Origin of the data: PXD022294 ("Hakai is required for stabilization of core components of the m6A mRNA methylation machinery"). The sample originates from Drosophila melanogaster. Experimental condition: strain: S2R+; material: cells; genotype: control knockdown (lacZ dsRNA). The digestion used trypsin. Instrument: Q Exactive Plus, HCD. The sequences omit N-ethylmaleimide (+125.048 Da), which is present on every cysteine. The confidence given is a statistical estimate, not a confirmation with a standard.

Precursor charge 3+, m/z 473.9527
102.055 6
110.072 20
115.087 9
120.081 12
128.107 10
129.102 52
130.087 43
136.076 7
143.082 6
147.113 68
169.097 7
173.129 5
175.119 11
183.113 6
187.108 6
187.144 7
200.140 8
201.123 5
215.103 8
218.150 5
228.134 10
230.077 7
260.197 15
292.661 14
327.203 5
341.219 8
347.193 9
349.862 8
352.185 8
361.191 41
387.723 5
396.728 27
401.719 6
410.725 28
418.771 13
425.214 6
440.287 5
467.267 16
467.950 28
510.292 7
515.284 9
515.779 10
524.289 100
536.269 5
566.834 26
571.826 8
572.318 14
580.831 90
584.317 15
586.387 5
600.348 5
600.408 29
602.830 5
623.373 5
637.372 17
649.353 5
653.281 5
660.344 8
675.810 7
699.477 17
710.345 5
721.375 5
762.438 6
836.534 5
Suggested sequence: SRKPDHVLNIIK - very high
Modifications: none
Precursor error: +0.3 ppm
Intensity explained: 73%
Species: Drosophila melanogaster
Peaks accounted for:
147.113: y1
260.197: y2
187.144: y3^2
600.408: y5
699.477: y6
836.534: y7
418.771: y7^2
584.317: b5
292.661: b5^2
721.375: b6
361.191: b6^2
410.725: b7^2
467.267: b8^2
524.289: b9^2
580.831: b10^2
637.372: b11^2
129.102: y1-18
130.087: y1-17
352.185: b6-18^2
401.719: b7-18^2
515.284: b9-18^2
515.779: b9-17^2
571.826: b10-18^2
572.318: b10-17^2
467.950: parent-18^3
200.140: int. LN-28
228.134: int. LN
327.203: int. VLN
341.219: int. LNI
440.287: int. VLNI
110.072: imm(H)